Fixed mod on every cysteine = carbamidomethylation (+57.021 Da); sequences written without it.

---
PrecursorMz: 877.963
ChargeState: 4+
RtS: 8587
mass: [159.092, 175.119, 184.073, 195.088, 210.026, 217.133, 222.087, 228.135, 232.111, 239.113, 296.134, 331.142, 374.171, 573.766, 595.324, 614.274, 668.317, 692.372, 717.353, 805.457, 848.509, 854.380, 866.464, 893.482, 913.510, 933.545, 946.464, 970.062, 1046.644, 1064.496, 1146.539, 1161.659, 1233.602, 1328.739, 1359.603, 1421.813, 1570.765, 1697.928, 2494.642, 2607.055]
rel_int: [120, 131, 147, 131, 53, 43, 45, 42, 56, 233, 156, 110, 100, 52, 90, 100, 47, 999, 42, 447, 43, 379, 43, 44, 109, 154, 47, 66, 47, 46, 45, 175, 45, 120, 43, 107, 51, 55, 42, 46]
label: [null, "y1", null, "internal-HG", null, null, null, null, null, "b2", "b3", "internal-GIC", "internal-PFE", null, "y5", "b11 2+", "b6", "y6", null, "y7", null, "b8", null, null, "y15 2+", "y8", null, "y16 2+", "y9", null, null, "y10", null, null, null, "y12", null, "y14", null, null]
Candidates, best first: {"THGICVADPFEMIVLKEFFIDLKLPYSAVR": "almost certain"}
Modifications: only the fixed ones | Molecular formula: C164H254N38O43S2 | Bond coverage: 16 of 29

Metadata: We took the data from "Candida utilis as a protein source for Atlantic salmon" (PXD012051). Source species: Salmo salar. Experimental condition: material: blood plasma. The digestion used trypsin. Acquisition instrument: Q Exactive.